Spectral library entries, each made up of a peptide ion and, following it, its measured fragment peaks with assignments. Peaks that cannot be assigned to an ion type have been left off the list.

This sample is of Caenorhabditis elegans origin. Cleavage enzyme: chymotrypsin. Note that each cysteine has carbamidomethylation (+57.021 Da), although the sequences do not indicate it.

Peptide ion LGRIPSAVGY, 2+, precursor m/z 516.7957
peak_mz = 129.102 rel = 0.04 ion = internal-VG-CO
peak_mz = 136.076 rel = 0.24 ion = Y immonium
peak_mz = 143.118 rel = 0.02 ion = a2
peak_mz = 157.097 rel = 0.03 ion = internal-VG
peak_mz = 171.113 rel = 0.02 ion = b2
peak_mz = 182.081 rel = 0.65 ion = y1
peak_mz = 185.092 rel = 0.02 ion = internal-PS
peak_mz = 221.092 rel = 0.03 ion = y2-H2O
peak_mz = 238.119 rel = 0.01 ion = internal-PSA-H2O
peak_mz = 239.103 rel = 0.59 ion = y2
peak_mz = 256.130 rel = 0.04 ion = internal-PSA
peak_mz = 310.188 rel = 0.03 ion = b3-NH3
peak_mz = 327.214 rel = 0.14 ion = b3
peak_mz = 338.172 rel = 0.02 ion = y3
peak_mz = 355.198 rel = 0.02 ion = internal-PSAV
peak_mz = 412.304 rel = 0.05 ion = a4
peak_mz = 423.272 rel = 0.02 ion = b4-NH3
peak_mz = 440.299 rel = 0.08 ion = b4
peak_mz = 596.389 rel = 0.04 ion = a6
peak_mz = 606.373 rel = 0.08 ion = b6-H2O
peak_mz = 624.384 rel = 0.10 ion = b6
peak_mz = 667.426 rel = 0.56 ion = a7
peak_mz = 677.410 rel = 0.05 ion = b7-H2O
peak_mz = 695.421 rel = 1.00 ion = b7
peak_mz = 766.494 rel = 0.75 ion = a8
peak_mz = 794.489 rel = 0.36 ion = b8
peak_mz = 823.516 rel = 0.10 ion = a9
peak_mz = 833.500 rel = 0.01 ion = b9-H2O
peak_mz = 851.510 rel = 0.25 ion = b9
peak_mz = 919.501 rel = 0.02 ion = y9
Chance of being right: 99%

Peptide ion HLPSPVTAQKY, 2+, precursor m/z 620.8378
peak_mz = 136.076 rel = 0.08 ion = Y immonium
peak_mz = 155.082 rel = 0.03 ion = internal-TA-H2O
peak_mz = 169.134 rel = 0.04 ion = internal-PV-CO
peak_mz = 173.092 rel = 0.03 ion = internal-TA
peak_mz = 182.081 rel = 0.02 ion = y1
peak_mz = 185.092 rel = 0.06 ion = internal-PS
peak_mz = 197.129 rel = 0.04 ion = internal-PV
peak_mz = 200.103 rel = 0.03 ion = internal-AQ
peak_mz = 223.156 rel = 1.00 ion = a2
peak_mz = 251.151 rel = 0.75 ion = b2
peak_mz = 254.150 rel = 0.03 ion = internal-VTA-H2O
peak_mz = 257.161 rel = 0.03 ion = internal-QK
peak_mz = 272.160 rel = 0.02 ion = internal-VTA
peak_mz = 280.166 rel = 0.06 ion = internal-LPS-H2O
peak_mz = 282.145 rel = 0.03 ion = internal-PSP
peak_mz = 284.161 rel = 0.02 ion = internal-SPV
peak_mz = 298.177 rel = 0.08 ion = internal-LPS
peak_mz = 301.151 rel = 0.04 ion = internal-TAQ
peak_mz = 310.177 rel = 0.12 ion = y2
peak_mz = 357.701 rel = 0.02 ion = b7-H2O++
peak_mz = 369.214 rel = 0.05 ion = internal-PVTA
peak_mz = 381.214 rel = 0.10 ion = internal-PSPV
peak_mz = 420.225 rel = 0.03 ion = y3-H2O
peak_mz = 438.236 rel = 0.04 ion = y3
peak_mz = 482.263 rel = 0.04 ion = internal-PSPVT
peak_mz = 497.273 rel = 0.10 ion = internal-PVTAQ
peak_mz = 509.274 rel = 0.04 ion = y4
peak_mz = 553.299 rel = 0.09 ion = internal-PSPVTA
peak_mz = 610.321 rel = 0.08 ion = y5
peak_mz = 625.368 rel = 0.06 ion = internal-PVTAQK
peak_mz = 631.357 rel = 0.04 ion = b6
peak_mz = 714.394 rel = 0.04 ion = b7-H2O
peak_mz = 732.407 rel = 0.03 ion = b7
peak_mz = 803.443 rel = 0.03 ion = b8
peak_mz = 806.444 rel = 0.18 ion = y7
peak_mz = 893.473 rel = 0.04 ion = y8
peak_mz = 931.502 rel = 0.04 ion = b9
peak_mz = 972.514 rel = 0.03 ion = y9-H2O
peak_mz = 990.528 rel = 0.41 ion = y9
peak_mz = 1103.611 rel = 0.02 ion = y10
Chance of being right: 99%

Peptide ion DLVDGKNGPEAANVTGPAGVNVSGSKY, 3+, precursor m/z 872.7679
peak_mz = 169.097 rel = 0.06 ion = internal-PA
peak_mz = 186.088 rel = 0.06 ion = internal-AN
peak_mz = 186.124 rel = 0.12 ion = internal-GK
peak_mz = 198.124 rel = 0.07 ion = internal-SK-H2O
peak_mz = 201.124 rel = 1.00 ion = a2
peak_mz = 214.119 rel = 0.06 ion = internal-NV
peak_mz = 216.135 rel = 0.11 ion = internal-SK
peak_mz = 226.119 rel = 0.11 ion = internal-GPA
peak_mz = 229.119 rel = 0.76 ion = b2
peak_mz = 244.129 rel = 0.04 ion = internal-VSG
peak_mz = 271.141 rel = 0.05 ion = internal-GVN
peak_mz = 283.141 rel = 0.09 ion = internal-GPAG
peak_mz = 298.141 rel = 0.07 ion = internal-PEA
peak_mz = 301.150 rel = 0.05 ion = internal-DGK
peak_mz = 310.177 rel = 0.12 ion = y2
peak_mz = 325.187 rel = 0.05 ion = internal-PAGV
peak_mz = 327.166 rel = 0.04 ion = internal-TGPA
peak_mz = 328.188 rel = 0.11 ion = b3
peak_mz = 342.178 rel = 0.05 ion = internal-AGVN
peak_mz = 360.188 rel = 0.06 ion = internal-SGSK
peak_mz = 370.209 rel = 0.04 ion = internal-GVNV
peak_mz = 415.196 rel = 0.05 ion = internal-DGKN
peak_mz = 439.231 rel = 0.08 ion = internal-PAGVN
peak_mz = 454.231 rel = 0.07 ion = y4
peak_mz = 523.253 rel = 0.04 ion = y5-H2O
peak_mz = 538.300 rel = 0.06 ion = internal-PAGVNV
peak_mz = 541.263 rel = 0.26 ion = y5
peak_mz = 640.331 rel = 0.10 ion = y6
peak_mz = 737.354 rel = 0.03 ion = y7-NH3
peak_mz = 742.374 rel = 0.05 ion = b7
peak_mz = 754.374 rel = 0.20 ion = y7
peak_mz = 853.445 rel = 0.07 ion = y8
peak_mz = 910.461 rel = 0.27 ion = y9
peak_mz = 981.500 rel = 0.12 ion = y10
peak_mz = 1008.477 rel = 0.04 ion = b10-NH3
peak_mz = 1025.495 rel = 0.04 ion = b10
peak_mz = 1078.553 rel = 0.37 ion = y11
peak_mz = 1096.524 rel = 0.06 ion = b11
peak_mz = 1135.574 rel = 0.29 ion = y12
peak_mz = 1167.569 rel = 0.05 ion = b12
peak_mz = 1236.621 rel = 0.26 ion = y13
peak_mz = 1281.613 rel = 0.07 ion = b13
Chance of being right: 99%

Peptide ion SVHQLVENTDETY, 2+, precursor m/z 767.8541
peak_mz = 136.076 rel = 0.21 ion = Y immonium
peak_mz = 159.113 rel = 0.07 ion = a2
peak_mz = 182.081 rel = 0.60 ion = y1
peak_mz = 187.108 rel = 0.03 ion = b2
peak_mz = 198.088 rel = 0.05 ion = internal-NT-H2O
peak_mz = 203.103 rel = 0.03 ion = internal-ET-CO
peak_mz = 213.087 rel = 0.11 ion = internal-ET-H2O
peak_mz = 216.098 rel = 0.12 ion = internal-NT
peak_mz = 226.082 rel = 0.07 ion = internal-EN-H2O
peak_mz = 229.119 rel = 0.04 ion = internal-VE
peak_mz = 231.098 rel = 0.08 ion = internal-ET
peak_mz = 242.150 rel = 0.05 ion = internal-QL
peak_mz = 244.093 rel = 0.05 ion = internal-EN
peak_mz = 245.077 rel = 0.21 ion = internal-DE
peak_mz = 265.119 rel = 0.12 ion = y2-H2O
peak_mz = 266.125 rel = 0.33 ion = internal-HQ
peak_mz = 283.129 rel = 0.57 ion = y2
peak_mz = 306.156 rel = 0.16 ion = b3-H2O
peak_mz = 313.115 rel = 0.05 ion = internal-NTD-H2O
peak_mz = 324.167 rel = 0.44 ion = b3
peak_mz = 327.130 rel = 0.08 ion = internal-ENT-H2O
peak_mz = 331.126 rel = 0.04 ion = internal-NTD
peak_mz = 341.219 rel = 0.05 ion = internal-QLV
peak_mz = 343.161 rel = 0.03 ion = internal-VEN
peak_mz = 345.141 rel = 0.03 ion = internal-ENT
peak_mz = 346.125 rel = 0.18 ion = internal-TDE
peak_mz = 365.194 rel = 0.03 ion = internal-VHQ
peak_mz = 379.209 rel = 0.13 ion = internal-HQL
peak_mz = 394.161 rel = 0.04 ion = y3-H2O
peak_mz = 424.231 rel = 0.06 ion = a4
peak_mz = 434.215 rel = 0.03 ion = b4-H2O
peak_mz = 447.173 rel = 0.03 ion = internal-TDET
peak_mz = 452.226 rel = 0.87 ion = b4
peak_mz = 460.168 rel = 0.07 ion = internal-ENTD
peak_mz = 470.262 rel = 0.02 ion = internal-QLVE
peak_mz = 478.278 rel = 0.17 ion = internal-VHQL
peak_mz = 509.189 rel = 0.04 ion = y4-H2O
peak_mz = 537.315 rel = 0.14 ion = a5
peak_mz = 547.299 rel = 0.08 ion = b5-H2O
peak_mz = 565.310 rel = 1.00 ion = b5
peak_mz = 610.237 rel = 0.02 ion = y5-H2O
peak_mz = 636.384 rel = 0.10 ion = a6
peak_mz = 646.368 rel = 0.12 ion = b6-H2O
peak_mz = 664.378 rel = 0.76 ion = b6
peak_mz = 668.320 rel = 0.02 ion = b12-H2O++
peak_mz = 765.425 rel = 0.04 ion = a7
peak_mz = 775.410 rel = 0.05 ion = b7-H2O
peak_mz = 793.421 rel = 0.44 ion = b7
peak_mz = 879.469 rel = 0.03 ion = a8
peak_mz = 889.454 rel = 0.03 ion = b8-H2O
peak_mz = 890.438 rel = 0.05 ion = b8-NH3
peak_mz = 907.463 rel = 0.23 ion = b8
peak_mz = 990.501 rel = 0.13 ion = b9-H2O
peak_mz = 1008.511 rel = 0.14 ion = b9
peak_mz = 1105.528 rel = 0.12 ion = b10-H2O
peak_mz = 1106.511 rel = 0.10 ion = b10-NH3
peak_mz = 1123.537 rel = 0.28 ion = b10
peak_mz = 1224.586 rel = 0.03 ion = a11
peak_mz = 1234.571 rel = 0.04 ion = b11-H2O
peak_mz = 1252.579 rel = 0.16 ion = b11
peak_mz = 1335.617 rel = 0.03 ion = b12-H2O
Chance of being right: 99%